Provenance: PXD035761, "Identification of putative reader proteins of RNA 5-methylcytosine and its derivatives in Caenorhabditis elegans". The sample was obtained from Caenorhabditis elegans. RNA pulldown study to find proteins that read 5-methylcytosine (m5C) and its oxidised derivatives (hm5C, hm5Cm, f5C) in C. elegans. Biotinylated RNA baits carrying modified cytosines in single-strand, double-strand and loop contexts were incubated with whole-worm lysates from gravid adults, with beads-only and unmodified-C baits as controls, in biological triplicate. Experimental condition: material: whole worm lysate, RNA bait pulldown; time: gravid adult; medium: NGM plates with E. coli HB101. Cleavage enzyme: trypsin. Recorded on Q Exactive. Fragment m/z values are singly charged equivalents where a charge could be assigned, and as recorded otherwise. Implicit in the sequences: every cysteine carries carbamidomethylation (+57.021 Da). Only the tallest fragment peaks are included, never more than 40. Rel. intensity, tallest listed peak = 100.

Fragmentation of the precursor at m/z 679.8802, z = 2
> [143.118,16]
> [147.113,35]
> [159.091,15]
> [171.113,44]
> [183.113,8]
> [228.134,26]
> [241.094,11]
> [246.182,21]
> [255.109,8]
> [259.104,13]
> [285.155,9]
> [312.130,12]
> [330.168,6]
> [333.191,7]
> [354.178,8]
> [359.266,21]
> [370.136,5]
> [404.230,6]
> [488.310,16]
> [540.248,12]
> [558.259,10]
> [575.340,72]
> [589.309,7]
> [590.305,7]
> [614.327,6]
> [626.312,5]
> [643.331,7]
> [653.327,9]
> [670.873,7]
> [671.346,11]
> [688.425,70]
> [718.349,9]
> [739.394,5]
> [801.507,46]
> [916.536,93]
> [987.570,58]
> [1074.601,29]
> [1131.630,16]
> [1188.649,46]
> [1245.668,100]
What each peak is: y1 +K at 147.113, y2 +V at 246.182, y3 +L at 359.266, y4 +E at 488.310, y5 +S at 575.340, y6 +L at 688.425, y7 +L at 801.507, y8 +D at 916.536, y9 +A at 987.570, y10 +S at 1074.601, y11 +G at 1131.630, y12 +G at 1188.649, y13 +G at 1245.668, b2 +LG at 171.113, b3 +G at 228.134, b4 +G at 285.155, y13-H2O++ at 614.327, b5-H2O at 354.178, b8-H2O at 653.327, a2 at 143.118, parent-H2O++ at 670.873, internal GGGS at 259.104, internal LSE at 330.168
Leading candidate: LGGGSADLLSELVK (99%)
PTMs: none
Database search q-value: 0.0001
From protein: Trifunctional enzyme subunit alpha, mitochondrial (ech-1.2, Q9GYT0)
Location: 628-641
Protein's organism: Caenorhabditis elegans
Observed mass: 1357.746 Da
Order taken from the database: none